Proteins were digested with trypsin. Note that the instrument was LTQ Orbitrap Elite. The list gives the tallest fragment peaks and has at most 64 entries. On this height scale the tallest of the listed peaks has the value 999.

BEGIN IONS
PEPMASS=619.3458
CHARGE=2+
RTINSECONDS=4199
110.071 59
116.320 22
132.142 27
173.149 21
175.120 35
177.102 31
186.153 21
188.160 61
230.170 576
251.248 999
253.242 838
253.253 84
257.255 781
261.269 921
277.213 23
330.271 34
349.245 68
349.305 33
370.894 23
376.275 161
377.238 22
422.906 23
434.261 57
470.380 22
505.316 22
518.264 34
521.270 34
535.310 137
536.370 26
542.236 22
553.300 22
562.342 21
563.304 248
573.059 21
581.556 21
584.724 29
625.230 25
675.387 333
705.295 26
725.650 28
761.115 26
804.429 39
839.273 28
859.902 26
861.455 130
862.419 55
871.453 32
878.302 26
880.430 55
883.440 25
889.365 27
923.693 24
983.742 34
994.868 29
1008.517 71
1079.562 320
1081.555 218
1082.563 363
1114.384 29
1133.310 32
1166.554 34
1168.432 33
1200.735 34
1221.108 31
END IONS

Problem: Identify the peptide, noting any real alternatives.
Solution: [TMT6plex]-FGEP[Oxidation]GEK[TMT6plex]
ID confidence: 90%

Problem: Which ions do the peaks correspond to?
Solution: 230.17 -> tag ion, 349.25 -> a1+, 376.28 -> y1+, 377.24 -> b1+, 434.26 -> b2+, 505.32 -> y2+, 535.31 -> a3+, 562.34 -> y3+, 563.30 -> b3+, 675.39 -> y4+, 804.43 -> y5+, 861.46 -> y6+, 862.42 -> b6+

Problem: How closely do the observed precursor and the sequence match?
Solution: Expected m/z 619.3451; deviation +1.2 ppm.

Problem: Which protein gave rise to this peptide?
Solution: Collagen, type IX, alpha (MGAL_10B012587, A0A8B6GDL1), residues 872 to 878.

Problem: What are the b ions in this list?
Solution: b1, b2, b3 and b6.

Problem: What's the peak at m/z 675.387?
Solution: You are looking at y4+ at m/z 675.387, which corresponds to the last 4 residues (PGEK), charge 1+.